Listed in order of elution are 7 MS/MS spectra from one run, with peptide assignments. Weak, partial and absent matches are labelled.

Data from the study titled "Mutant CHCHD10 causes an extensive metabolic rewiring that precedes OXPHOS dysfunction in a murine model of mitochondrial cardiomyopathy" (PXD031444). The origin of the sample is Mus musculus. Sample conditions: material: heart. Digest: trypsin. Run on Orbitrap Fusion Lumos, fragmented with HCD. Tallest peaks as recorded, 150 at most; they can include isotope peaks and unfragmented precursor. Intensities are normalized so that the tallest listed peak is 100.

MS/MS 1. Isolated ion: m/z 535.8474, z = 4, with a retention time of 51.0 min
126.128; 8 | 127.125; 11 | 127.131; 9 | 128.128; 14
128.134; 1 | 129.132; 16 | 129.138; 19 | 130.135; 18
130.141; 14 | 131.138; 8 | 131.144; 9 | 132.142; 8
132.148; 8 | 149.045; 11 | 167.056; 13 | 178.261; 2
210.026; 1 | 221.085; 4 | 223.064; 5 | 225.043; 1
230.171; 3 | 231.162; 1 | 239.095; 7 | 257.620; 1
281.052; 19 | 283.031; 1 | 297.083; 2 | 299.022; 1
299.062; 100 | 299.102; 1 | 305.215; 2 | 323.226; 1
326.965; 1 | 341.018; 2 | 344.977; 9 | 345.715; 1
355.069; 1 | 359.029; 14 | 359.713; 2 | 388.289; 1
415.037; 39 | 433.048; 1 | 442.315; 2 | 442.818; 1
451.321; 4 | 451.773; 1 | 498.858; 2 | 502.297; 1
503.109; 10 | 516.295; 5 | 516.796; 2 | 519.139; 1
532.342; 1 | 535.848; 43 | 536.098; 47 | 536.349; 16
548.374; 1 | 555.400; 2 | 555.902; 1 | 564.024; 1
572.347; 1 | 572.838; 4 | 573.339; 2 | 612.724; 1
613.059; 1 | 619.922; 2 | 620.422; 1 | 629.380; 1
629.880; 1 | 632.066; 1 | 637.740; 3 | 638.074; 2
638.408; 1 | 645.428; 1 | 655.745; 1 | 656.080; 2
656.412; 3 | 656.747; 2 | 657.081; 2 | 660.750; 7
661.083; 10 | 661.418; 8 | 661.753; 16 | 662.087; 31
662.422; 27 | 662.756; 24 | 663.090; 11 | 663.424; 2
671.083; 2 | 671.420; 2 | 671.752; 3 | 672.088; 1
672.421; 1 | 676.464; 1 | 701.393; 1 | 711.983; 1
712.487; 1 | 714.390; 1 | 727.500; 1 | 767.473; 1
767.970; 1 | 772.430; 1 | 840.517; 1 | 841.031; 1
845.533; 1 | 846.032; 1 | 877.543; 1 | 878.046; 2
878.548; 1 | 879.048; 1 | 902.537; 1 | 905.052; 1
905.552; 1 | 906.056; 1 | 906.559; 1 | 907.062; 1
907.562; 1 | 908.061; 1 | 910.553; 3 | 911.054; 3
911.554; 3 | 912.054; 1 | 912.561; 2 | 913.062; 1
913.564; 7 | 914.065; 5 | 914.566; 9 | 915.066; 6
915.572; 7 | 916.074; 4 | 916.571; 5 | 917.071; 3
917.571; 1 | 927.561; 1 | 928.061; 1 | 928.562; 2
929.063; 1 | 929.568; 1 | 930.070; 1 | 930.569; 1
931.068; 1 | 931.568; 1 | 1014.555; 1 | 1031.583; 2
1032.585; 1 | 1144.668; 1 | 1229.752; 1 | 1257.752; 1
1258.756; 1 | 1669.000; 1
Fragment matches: y1 +K(tmtpro) = 451.321, y2++ +K(tmtpro) = 442.315, y3++ +I = 498.858, y4++ +L = 555.400, y5++ +E = 619.922, y6++ +L = 676.464, y7++ +A = 711.983, b1++ +(tmtpro)-R = 231.162, b3++ +QE = 359.713, b5 +AL = 902.537, b5++ = 451.773, b6 +E = 1031.583, b6++ = 516.295, b7 +L = 1144.668, b7++ = 572.838, b8 +I = 1257.752, b8++ = 629.380, b9++ +K(tmtpro) = 845.533, b9+++ = 564.024, b2-NH3 = 572.347, b3-NH3 = 701.393, b4-NH3 = 772.430, b6-NH3 = 1014.555, a8 = 1229.752, precursor++++ = 535.848, tag ion = 305.215, reporter = 126.128, reporter = 127.125, reporter = 127.131, reporter = 128.128, reporter = 128.134, reporter = 129.132, reporter = 129.138, reporter = 130.135, reporter = 130.141, reporter = 131.138, reporter = 131.144, reporter = 132.142, reporter = 132.148, y2++ isotope = 442.818, b6++ isotope = 516.796, precursor++++ isotope = 536.098, precursor++++ 2nd isotope = 536.349, y4++ isotope = 555.902, b7++ isotope = 573.339, y5++ isotope = 620.422, b8++ isotope = 629.880, y7++ isotope = 712.487, b9++ isotope = 846.032, b6 isotope = 1032.585, b8 isotope = 1258.756
Potential peptides: {"(tmtpro)-RQEALELIK(tmtpro)K(tmtpro)": 0.90}

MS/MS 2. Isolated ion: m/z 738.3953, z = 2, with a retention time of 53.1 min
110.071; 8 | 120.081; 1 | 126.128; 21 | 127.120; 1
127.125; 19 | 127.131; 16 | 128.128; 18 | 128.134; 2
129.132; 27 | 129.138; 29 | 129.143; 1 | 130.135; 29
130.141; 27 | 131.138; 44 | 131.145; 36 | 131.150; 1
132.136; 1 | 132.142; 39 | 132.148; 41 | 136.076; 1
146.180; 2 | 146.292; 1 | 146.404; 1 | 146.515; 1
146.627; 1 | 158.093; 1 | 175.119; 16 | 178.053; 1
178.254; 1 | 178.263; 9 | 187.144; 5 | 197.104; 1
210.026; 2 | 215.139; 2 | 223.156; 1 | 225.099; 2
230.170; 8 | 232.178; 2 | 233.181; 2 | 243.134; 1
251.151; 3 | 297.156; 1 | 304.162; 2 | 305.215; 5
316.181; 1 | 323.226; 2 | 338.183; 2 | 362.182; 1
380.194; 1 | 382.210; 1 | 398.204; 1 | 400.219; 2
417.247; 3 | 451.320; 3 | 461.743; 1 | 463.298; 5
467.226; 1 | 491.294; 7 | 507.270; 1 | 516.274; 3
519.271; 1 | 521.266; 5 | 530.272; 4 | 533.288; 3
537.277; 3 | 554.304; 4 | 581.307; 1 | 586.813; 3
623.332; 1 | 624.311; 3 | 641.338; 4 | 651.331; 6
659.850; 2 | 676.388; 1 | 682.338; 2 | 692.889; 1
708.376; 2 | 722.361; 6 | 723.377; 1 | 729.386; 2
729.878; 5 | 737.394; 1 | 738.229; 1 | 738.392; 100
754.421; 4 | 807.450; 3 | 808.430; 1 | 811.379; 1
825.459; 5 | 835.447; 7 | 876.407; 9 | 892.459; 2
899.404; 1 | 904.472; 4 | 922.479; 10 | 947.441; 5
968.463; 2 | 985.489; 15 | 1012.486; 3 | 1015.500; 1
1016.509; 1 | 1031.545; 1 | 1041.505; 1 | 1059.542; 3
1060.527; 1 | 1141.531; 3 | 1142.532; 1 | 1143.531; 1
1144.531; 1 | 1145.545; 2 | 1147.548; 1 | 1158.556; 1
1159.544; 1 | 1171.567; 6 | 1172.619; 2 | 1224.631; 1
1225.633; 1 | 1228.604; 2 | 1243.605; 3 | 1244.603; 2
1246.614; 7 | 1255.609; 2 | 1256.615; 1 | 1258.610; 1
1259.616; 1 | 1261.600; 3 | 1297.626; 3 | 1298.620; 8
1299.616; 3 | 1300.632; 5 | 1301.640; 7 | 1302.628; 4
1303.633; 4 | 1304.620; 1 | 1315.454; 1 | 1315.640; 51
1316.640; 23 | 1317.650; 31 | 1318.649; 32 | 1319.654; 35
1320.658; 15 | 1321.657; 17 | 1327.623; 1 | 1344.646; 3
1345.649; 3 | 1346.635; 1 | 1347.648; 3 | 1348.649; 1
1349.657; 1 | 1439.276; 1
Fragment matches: y1 +R = 175.119, y2 +E = 304.162, y3 +L = 417.247, y4 +H = 554.304, y5 +S = 641.338, y6 +L = 754.421, y7 +A = 825.459, y8 +C(cam) = 985.489, b1 +(tmtpro)-W = 491.294, b2 +C(cam) = 651.331, b3 +A = 722.361, b4 +L = 835.447, b5 +S = 922.479, b6 +H = 1059.542, b6++ = 530.272, b7 +L = 1172.619, b7++ = 586.813, y1-NH3 = 158.093, y3-NH3 = 400.219, y4-NH3 = 537.277, y5-NH3 = 624.311, y7-H2O = 807.450, y7-NH3 = 808.430, y8-NH3 = 968.463, b5-H2O = 904.472, b6-H2O++ = 521.266, a1 = 463.298, a2 = 623.332, a6 = 1031.545, precursor-H2O++ = 729.386, precursor-NH3++ = 729.878, precursor++ = 738.392, int LSH = 338.183, int HLE-H2O = 362.182, int HLE = 380.194, int SHLE = 467.226, immonium H = 110.071, tag ion = 305.215, reporter = 126.128, reporter = 127.120, reporter = 127.125, reporter = 127.131, reporter = 128.128, reporter = 128.134, reporter = 129.132, reporter = 129.138, reporter = 129.143, reporter = 130.135, reporter = 130.141, reporter = 131.138, reporter = 131.145, reporter = 131.150, reporter = 132.136, reporter = 132.142, reporter = 132.148
Potential peptides: {"(tmtpro)-WC(cam)ALSHLER": 0.99}

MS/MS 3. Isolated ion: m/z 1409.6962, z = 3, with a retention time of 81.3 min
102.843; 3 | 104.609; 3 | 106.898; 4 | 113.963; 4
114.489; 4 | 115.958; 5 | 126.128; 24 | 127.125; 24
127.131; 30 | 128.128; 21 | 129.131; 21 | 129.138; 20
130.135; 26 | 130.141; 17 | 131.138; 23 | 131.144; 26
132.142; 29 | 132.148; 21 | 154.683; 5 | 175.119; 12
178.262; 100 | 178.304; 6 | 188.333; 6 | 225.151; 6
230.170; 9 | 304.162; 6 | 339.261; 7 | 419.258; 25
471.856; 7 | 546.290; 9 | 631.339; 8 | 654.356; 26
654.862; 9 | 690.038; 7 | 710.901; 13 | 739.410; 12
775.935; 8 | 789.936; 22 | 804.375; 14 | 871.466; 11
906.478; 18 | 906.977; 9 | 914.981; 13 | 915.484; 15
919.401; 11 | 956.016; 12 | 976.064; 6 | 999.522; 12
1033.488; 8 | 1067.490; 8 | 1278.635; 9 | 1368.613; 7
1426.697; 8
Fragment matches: y1 +R = 175.119, y2 +E = 304.162, y4 +EL = 546.290, y6 +EE = 804.375, y7 +D = 919.401, b1 +(tmtpro)-N = 419.258, b3 +PD = 631.339, b6++ +K(tmtpro)ED = 654.356, b7++ +L = 710.901, b8++ +G = 739.410, b9++ +T = 789.936, b10++ +Y = 871.466, b11++ +S = 914.981, b11-NH3++ = 906.478, b13-NH3++ = 999.522, reporter = 126.128, reporter = 127.125, reporter = 127.131, reporter = 128.128, reporter = 129.131, reporter = 129.138, reporter = 130.135, reporter = 130.141, reporter = 131.138, reporter = 131.144, reporter = 132.142, reporter = 132.148, b6++ isotope = 654.862, b11-NH3++ isotope = 906.977, b11++ isotope = 915.484
Potential peptides: {"(tmtpro)-NPDK(tmtpro)EDLGTYSVSVSDTDGVSSSFVLDEEELER": 0.45, "(tmtpro)-NPDK(tmtpro)EDIGTYSVSVSDTDGVSSSFVLDEEELER": 0.45}
These differ only by I and L, which have the same mass.

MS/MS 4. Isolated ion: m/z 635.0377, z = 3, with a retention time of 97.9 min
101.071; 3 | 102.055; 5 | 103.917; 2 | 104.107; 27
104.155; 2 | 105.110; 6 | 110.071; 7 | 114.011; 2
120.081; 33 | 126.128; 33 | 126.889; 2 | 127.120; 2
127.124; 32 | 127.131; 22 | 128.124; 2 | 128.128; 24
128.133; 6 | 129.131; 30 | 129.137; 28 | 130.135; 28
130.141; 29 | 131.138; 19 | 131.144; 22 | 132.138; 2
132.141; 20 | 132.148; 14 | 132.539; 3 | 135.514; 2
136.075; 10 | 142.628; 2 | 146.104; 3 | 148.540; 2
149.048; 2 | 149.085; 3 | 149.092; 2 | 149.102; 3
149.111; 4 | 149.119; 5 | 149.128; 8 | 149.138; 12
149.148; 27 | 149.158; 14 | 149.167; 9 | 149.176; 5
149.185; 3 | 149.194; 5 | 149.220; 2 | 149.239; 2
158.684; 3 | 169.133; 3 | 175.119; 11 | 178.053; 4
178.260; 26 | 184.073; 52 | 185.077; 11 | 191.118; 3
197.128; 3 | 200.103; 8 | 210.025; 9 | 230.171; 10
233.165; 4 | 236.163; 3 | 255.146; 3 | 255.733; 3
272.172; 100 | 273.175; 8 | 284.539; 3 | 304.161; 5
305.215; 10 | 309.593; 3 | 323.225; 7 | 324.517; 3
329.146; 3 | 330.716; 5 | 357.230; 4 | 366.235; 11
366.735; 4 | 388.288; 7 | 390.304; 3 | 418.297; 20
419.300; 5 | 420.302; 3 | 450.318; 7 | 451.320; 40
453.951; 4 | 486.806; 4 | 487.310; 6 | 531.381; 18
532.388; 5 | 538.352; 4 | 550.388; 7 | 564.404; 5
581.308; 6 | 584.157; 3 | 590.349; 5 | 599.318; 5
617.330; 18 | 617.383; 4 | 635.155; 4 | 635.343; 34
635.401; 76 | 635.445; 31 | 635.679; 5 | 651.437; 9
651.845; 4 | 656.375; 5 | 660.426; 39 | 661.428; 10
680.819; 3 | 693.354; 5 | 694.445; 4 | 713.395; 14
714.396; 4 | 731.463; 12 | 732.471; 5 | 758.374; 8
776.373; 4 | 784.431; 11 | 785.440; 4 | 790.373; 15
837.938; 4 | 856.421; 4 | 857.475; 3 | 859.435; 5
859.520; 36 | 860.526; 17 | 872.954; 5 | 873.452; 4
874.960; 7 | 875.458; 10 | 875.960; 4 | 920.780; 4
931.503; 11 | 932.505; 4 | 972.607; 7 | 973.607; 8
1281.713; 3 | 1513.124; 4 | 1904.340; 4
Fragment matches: y1 +R = 175.119, y2 +P = 272.172, y6 = 656.375, y7 +G = 713.395, y8 +A = 784.431, y9 +F = 931.503, b1 +(tmtpro)-L = 418.297, b2 +L = 531.381, b3 +E = 660.426, b4 +A = 731.463, b5 +Q = 859.520, b6 +L = 972.607, y2-NH3 = 255.146, a1 = 390.304, int EAQ = 329.146, immonium Q = 101.071, immonium E = 102.055, immonium F = 120.081, tag ion = 305.215, reporter = 126.128, reporter = 127.120, reporter = 127.124, reporter = 127.131, reporter = 128.124, reporter = 128.128, reporter = 128.133, reporter = 129.131, reporter = 129.137, reporter = 130.135, reporter = 130.141, reporter = 131.138, reporter = 131.144, reporter = 132.138, reporter = 132.141, reporter = 132.148, y2 isotope = 273.175, b1 isotope = 419.300, b2 isotope = 532.388, b3 isotope = 661.428, y7 isotope = 714.396, b4 isotope = 732.471, y8 isotope = 785.440, b5 isotope = 860.526, y9 isotope = 932.505, b6 isotope = 973.607
Potential peptides: {"(tmtpro)-LLEAQLFAGGIVDPR": 0.99}

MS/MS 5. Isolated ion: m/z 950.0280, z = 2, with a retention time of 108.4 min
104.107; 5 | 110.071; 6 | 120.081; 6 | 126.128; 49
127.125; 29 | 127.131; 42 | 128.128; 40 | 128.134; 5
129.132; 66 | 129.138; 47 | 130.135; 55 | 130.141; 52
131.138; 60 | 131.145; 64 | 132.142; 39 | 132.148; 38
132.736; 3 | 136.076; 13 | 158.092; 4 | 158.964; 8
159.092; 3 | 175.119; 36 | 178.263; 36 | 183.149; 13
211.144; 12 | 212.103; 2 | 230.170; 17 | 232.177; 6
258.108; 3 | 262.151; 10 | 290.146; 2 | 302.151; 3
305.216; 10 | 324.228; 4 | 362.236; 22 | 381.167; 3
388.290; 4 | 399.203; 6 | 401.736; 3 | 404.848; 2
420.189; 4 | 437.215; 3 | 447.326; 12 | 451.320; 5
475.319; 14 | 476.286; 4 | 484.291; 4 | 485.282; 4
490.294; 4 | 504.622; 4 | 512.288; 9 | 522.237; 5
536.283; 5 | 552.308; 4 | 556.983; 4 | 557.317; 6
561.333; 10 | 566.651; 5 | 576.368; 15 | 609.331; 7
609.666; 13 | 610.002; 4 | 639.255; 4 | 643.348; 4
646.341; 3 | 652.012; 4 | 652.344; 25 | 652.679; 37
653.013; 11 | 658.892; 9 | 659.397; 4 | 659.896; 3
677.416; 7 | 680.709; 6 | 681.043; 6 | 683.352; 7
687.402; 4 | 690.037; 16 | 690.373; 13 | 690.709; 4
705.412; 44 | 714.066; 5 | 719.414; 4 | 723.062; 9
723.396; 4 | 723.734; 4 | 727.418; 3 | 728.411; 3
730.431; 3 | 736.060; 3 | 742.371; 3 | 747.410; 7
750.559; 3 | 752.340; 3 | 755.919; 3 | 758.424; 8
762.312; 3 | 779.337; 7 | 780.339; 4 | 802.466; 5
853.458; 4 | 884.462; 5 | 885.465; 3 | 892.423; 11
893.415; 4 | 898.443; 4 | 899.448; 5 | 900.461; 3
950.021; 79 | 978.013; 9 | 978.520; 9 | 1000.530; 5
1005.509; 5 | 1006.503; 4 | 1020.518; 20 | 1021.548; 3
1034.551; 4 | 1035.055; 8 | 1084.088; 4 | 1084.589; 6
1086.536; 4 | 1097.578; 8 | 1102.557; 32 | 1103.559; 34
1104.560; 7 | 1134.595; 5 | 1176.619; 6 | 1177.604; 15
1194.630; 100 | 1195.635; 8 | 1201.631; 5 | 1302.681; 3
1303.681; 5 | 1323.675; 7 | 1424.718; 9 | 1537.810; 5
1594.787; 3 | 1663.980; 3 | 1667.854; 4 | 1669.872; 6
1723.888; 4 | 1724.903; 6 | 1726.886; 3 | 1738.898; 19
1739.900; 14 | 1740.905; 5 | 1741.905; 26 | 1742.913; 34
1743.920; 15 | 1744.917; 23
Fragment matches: y1 +R = 175.119, y2 +D = 290.146, y3 +F = 437.215, y4 +V = 536.283, y5 +F = 683.352, y7 +GI = 853.458, y8 +F = 1000.530, y9 +P = 1097.578, y10 +P = 1194.630, y11 +E = 1323.675, y12 +T = 1424.718, y13 +I = 1537.810, b1 +(tmtpro)-G = 362.236, b2 +I = 475.319, b3 +T = 576.368, b4 +E = 705.412, b5 +P = 802.466, y1-NH3 = 158.092, y3-NH3 = 420.189, y10-H2O = 1176.619, y10-NH3 = 1177.604, b4-H2O = 687.402, a2 = 447.326, a4 = 677.416, precursor++ = 950.021, int PFG = 302.151, int PPFG = 399.203, int PPFGI = 512.288, immonium F = 120.081, tag ion = 305.216, reporter = 126.128, reporter = 127.125, reporter = 127.131, reporter = 128.128, reporter = 128.134, reporter = 129.132, reporter = 129.138, reporter = 130.135, reporter = 130.141, reporter = 131.138, reporter = 131.145, reporter = 132.142, reporter = 132.148, y10 isotope = 1195.635
Potential peptides: {"(tmtpro)-GITEPPFGIFVFDR": 0.90}

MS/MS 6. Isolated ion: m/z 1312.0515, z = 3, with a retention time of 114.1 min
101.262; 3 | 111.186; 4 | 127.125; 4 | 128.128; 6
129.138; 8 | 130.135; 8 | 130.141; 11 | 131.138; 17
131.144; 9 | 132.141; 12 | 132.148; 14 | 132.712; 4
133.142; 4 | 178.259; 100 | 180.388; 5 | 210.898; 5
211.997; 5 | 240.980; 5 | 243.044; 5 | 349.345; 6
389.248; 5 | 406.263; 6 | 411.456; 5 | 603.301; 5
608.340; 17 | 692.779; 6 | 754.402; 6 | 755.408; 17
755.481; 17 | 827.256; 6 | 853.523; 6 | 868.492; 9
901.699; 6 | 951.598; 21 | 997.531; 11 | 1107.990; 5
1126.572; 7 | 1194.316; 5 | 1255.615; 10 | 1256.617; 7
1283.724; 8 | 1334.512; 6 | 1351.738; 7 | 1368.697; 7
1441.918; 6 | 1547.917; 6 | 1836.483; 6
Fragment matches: y3 +TLR = 389.248, y7 = 755.481, y9 +PV = 951.598, y21++ = 1283.724, b1 +(tmtpro)-T = 406.263, b3 +MA = 608.340, b4 +F = 755.408, b5 +L = 868.492, b6 +E = 997.531, b7 +E = 1126.572, b8 +E = 1255.615, b9 +L = 1368.697, reporter = 127.125, reporter = 128.128, reporter = 129.138, reporter = 130.135, reporter = 130.141, reporter = 131.138, reporter = 131.144, reporter = 132.141, reporter = 132.148, reporter = 133.142, b8 isotope = 1256.617
Potential peptides: {"(tmtpro)-TMAFLEEELPITAC(cam)GVYTYGK(tmtpro)PVPGLVTLR": 0.90}

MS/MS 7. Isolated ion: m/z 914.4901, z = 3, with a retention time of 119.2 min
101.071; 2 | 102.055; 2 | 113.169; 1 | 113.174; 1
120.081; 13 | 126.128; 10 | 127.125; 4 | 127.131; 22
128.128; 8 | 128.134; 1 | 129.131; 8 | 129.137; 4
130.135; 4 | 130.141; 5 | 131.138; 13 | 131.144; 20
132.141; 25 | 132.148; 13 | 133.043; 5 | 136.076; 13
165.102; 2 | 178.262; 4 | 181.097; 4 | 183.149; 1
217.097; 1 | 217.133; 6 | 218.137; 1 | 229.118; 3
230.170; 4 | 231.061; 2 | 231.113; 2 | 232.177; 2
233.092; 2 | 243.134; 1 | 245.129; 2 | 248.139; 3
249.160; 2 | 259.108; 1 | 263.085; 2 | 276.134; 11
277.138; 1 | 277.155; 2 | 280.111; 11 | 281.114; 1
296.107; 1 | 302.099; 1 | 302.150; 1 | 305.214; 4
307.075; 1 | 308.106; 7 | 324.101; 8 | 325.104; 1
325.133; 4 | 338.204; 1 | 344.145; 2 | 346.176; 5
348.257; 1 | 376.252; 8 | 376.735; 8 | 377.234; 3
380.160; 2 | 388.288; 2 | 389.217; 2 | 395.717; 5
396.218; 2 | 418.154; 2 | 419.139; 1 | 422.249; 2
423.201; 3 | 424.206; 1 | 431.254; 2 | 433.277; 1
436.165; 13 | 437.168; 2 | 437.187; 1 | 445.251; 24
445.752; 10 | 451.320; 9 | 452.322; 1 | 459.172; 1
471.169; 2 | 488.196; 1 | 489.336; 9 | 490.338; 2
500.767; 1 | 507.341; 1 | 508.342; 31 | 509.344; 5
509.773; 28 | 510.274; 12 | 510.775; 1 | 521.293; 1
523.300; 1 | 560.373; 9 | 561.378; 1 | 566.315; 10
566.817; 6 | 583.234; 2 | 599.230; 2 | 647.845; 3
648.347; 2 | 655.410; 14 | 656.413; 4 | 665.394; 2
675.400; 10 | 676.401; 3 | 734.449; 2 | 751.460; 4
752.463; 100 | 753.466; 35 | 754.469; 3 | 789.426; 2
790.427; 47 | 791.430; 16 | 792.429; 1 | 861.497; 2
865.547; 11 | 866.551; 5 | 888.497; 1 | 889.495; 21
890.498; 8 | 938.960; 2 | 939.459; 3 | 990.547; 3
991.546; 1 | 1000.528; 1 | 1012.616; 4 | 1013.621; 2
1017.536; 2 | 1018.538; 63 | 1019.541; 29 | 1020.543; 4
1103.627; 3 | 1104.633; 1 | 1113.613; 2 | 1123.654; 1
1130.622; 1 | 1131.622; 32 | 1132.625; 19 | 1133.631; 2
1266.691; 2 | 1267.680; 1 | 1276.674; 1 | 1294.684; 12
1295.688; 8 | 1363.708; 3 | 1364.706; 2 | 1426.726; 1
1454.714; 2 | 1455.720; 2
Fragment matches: y1 +K(tmtpro) = 451.320, y2 +G = 508.342, y3 +F = 655.410, y4 +P = 752.463, y4++ = 376.735, y5 +L = 865.547, y5++ = 433.277, y6 +F = 1012.616, b1 +(tmtpro)-A = 376.252, b2 +L = 489.336, b3 +A = 560.373, b4 +D = 675.400, b5 +D = 790.427, b6 +V = 889.495, b7 +E = 1018.538, b8 +L = 1131.622, b9 +Y = 1294.684, b10 +C(cam) = 1454.714, y4-H2O = 734.449, y7-NH3 = 1123.654, b7-H2O = 1000.528, b8-H2O = 1113.613, b9-H2O = 1276.674, a1 = 348.257, a6 = 861.497, a7 = 990.547, a8 = 1103.627, a9 = 1266.691, a10 = 1426.726, int PF-CO = 217.133, int VE = 229.118, int DD = 231.061, int EL = 243.134, int PF = 245.129, int FQ-CO = 248.139, int LY-CO = 249.160, int FQ = 276.134, int LY = 277.155, int C(cam)F-CO = 280.111, int YC(cam)-CO = 296.107, int ADD = 302.099, int PFG = 302.150, int C(cam)F = 308.106, int YC(cam) = 324.101, int DVE = 344.145, int QFL = 389.217, int FQF = 423.201, int C(cam)FQ = 436.165, int LYC(cam) = 437.187, int DDVE = 459.172, int YC(cam)F = 471.169, int C(cam)FQF = 583.234, int YC(cam)FQ = 599.230, immonium Q = 101.071, immonium E = 102.055, immonium F = 120.081, immonium C(cam) = 133.043, immonium Y = 136.076, tag ion = 305.214, reporter = 126.128, reporter = 127.125, reporter = 127.131, reporter = 128.128, reporter = 128.134, reporter = 129.131, reporter = 129.137, reporter = 130.135, reporter = 130.141, reporter = 131.138, reporter = 131.144, reporter = 132.141, reporter = 132.148, int PF-CO isotope = 218.137, int FQ isotope = 277.138, int C(cam)F-CO isotope = 281.114, int YC(cam) isotope = 325.104, y4++ isotope = 377.234, int FQF isotope = 424.206, int C(cam)FQ isotope = 437.168, y1 isotope = 452.322, b2 isotope = 490.338, y2 isotope = 509.344, b3 isotope = 561.378, y3 isotope = 656.413, b4 isotope = 676.401, y4 isotope = 753.466, y4 2nd isotope = 754.469, b5 isotope = 791.430, b5 2nd isotope = 792.429, y5 isotope = 866.551, b6 isotope = 890.498, a7 isotope = 991.546, y6 isotope = 1013.621, b7 isotope = 1019.541, b7 2nd isotope = 1020.543, a8 isotope = 1104.633, b8 isotope = 1132.625, b8 2nd isotope = 1133.631, b9 isotope = 1295.688, b10 isotope = 1455.720
Potential peptides: {"(tmtpro)-ALADDVELYC(cam)FQFLPFGK(tmtpro)": 0.99}